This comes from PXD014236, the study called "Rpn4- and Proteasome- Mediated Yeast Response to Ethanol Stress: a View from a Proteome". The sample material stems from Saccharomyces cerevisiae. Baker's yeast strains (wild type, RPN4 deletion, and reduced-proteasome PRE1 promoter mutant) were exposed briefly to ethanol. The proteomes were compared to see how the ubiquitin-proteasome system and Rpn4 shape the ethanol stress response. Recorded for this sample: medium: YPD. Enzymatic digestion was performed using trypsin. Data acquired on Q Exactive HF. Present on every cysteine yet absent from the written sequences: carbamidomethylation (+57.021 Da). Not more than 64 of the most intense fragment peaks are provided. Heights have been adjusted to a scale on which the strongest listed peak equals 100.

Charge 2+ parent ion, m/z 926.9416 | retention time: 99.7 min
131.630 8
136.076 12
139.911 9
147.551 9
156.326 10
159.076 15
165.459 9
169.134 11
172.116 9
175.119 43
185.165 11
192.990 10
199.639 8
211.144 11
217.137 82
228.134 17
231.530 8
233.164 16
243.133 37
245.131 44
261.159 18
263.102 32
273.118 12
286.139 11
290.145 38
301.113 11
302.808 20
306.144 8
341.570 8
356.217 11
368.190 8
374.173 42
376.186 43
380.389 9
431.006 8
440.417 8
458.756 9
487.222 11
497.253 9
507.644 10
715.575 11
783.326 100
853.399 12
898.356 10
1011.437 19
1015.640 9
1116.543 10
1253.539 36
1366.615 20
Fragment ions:
y1: 175.119
a2: 217.137
internal LN: 228.134
internal LE: 243.133
b2: 245.131
y2-NH3: 273.118
internal LDG: 286.139
y2: 290.145
internal LEL: 356.217
b3: 374.173
y7: 783.326
y8: 898.356
y9: 1011.437
y11: 1253.539
y12: 1366.615
Sequences that fit: {"MLELLNQLDGFSSDDR": "very high"}
PTMs: none
Elemental formula: C78H125N21O29S
Monoisotopic mass: 1851.8673 Da
Share of listed intensity explained: 56%
Cleavages seen: 9 of 15
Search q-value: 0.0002
Protein: 26S proteasome regulatory subunit 6A (RPT5, P33297)
Observed mass: 1851.869 Da
Termini: one end was not made by the enzyme